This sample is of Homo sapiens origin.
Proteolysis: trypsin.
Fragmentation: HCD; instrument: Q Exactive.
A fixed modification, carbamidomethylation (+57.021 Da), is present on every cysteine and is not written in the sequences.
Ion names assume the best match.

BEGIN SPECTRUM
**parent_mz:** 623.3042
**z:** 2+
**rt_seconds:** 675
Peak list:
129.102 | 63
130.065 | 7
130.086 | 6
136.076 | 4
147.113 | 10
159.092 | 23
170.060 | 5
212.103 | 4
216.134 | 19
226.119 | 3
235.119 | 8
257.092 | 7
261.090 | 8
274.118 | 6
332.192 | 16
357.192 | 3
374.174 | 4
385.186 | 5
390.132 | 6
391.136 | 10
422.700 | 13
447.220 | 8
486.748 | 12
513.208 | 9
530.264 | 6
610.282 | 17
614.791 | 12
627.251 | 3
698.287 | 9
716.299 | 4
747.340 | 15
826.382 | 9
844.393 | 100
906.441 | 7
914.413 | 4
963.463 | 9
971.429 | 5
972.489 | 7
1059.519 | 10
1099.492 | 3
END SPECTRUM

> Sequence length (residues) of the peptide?
The peptide has 11 residues.

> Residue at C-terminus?
The residue is lysine (K).

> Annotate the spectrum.
mz,ion
147.113,y1 +K
332.192,y4 +GGA
447.220,y5 +D
610.282,y6 +Y
747.340,y7 +H
374.174,y7^2
844.393,y8 +P
422.700,y8^2
972.489,y9 +K
486.748,y9^2
1059.519,y10 +S
530.264,y10^2
274.118,b2 +WS
914.413,b7
971.429,b8 +G
1099.492,b10 +GA
129.102,y1-H2O
130.086,y1-NH3
826.382,y8-H2O
385.186,b3-NH3
614.791,precursor-NH3^2
216.134,int. SK
235.119,int. PH
513.208,int. PHYD
627.251,int. PHYDGG
136.076,immonium Y
159.092,immonium W

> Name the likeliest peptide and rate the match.
WSKPHYDGGAK (high, 99%)

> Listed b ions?
b2, b7, b8 and b10.

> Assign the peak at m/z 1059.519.
Peak m/z 1059.519 -> y10: the last 10 residues (SKPHYDGGAK), charge 1+.

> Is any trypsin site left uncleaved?
None present.